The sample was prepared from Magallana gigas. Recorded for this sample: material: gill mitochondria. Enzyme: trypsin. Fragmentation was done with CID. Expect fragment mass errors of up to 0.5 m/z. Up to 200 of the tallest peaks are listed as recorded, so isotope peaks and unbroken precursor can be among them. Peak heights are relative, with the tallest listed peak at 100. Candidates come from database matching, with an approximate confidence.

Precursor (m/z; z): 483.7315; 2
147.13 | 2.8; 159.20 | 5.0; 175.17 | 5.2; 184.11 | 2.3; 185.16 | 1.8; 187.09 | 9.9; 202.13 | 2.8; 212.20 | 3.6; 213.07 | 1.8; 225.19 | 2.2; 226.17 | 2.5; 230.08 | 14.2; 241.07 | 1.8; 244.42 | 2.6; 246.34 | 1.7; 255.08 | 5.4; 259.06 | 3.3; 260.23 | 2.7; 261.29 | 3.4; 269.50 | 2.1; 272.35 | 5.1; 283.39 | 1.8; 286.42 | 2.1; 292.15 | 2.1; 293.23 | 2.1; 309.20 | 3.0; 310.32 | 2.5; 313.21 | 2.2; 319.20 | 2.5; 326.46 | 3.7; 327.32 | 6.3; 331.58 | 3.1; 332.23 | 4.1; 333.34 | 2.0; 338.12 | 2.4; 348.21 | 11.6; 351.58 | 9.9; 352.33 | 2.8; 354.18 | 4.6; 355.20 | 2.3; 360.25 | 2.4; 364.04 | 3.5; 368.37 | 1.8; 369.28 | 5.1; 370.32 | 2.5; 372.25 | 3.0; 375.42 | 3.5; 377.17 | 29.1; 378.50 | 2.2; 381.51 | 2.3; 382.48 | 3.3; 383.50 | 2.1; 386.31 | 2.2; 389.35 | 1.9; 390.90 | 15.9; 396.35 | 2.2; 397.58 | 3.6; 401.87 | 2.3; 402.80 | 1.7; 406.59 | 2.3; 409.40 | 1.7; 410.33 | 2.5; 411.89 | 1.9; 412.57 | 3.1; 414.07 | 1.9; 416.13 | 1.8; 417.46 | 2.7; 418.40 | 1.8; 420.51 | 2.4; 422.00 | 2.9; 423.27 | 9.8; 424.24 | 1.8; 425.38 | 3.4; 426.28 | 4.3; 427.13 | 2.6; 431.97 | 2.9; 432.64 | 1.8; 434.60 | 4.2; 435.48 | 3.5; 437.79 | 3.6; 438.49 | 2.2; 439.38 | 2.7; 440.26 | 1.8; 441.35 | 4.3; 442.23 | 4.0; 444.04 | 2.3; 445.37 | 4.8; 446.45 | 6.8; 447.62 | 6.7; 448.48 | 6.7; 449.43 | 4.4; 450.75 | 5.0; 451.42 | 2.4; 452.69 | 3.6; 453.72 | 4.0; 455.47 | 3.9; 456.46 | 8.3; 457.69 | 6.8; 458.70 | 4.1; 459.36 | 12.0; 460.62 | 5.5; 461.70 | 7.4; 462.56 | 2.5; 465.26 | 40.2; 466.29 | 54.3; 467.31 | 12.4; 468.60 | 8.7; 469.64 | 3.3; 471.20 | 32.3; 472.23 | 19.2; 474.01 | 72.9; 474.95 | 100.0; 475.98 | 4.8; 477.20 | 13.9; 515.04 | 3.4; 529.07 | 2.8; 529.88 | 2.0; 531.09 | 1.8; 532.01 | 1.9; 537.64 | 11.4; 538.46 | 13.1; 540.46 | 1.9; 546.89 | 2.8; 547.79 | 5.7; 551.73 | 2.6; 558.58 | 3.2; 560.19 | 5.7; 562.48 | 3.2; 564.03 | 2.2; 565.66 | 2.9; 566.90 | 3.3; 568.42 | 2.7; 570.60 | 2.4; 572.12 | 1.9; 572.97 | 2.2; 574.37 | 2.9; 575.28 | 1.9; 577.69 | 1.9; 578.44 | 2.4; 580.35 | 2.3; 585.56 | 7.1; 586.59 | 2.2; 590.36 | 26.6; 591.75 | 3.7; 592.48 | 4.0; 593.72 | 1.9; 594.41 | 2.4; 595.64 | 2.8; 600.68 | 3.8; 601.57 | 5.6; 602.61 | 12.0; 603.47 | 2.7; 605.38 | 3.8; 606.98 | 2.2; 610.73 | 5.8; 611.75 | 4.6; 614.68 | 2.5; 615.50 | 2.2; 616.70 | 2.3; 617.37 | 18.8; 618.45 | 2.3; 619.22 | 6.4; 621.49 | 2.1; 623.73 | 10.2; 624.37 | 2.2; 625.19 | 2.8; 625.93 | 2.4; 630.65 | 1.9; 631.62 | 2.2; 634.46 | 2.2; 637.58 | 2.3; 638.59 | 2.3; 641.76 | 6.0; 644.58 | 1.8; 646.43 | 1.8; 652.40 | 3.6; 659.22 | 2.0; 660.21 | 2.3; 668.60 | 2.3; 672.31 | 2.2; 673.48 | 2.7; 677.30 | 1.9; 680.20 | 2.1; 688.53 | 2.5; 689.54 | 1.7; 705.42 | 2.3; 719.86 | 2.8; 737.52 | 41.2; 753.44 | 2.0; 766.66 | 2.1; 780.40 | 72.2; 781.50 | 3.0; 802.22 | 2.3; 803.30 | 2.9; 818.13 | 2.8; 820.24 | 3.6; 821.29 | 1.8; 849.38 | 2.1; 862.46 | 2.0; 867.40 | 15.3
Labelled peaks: [(147.13, "y1"), (202.13, "a2"), (230.08, "b2"), (348.21, "y3"), (377.17, "b3"), (474.95, "parent-H2O(2+)"), (477.20, "y4"), (590.36, "y5"), (737.52, "y6")]
Possible sequences:
1) NDFLESNK (confidence 0.99)
Elemental formula: C41H63N11O16
Precursor mass error: +3.1 ppm
Matched intensity: 20%
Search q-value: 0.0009
Measured neutral mass: 965.448 Da
Stretches of unproven order: N1-D2, S6-N7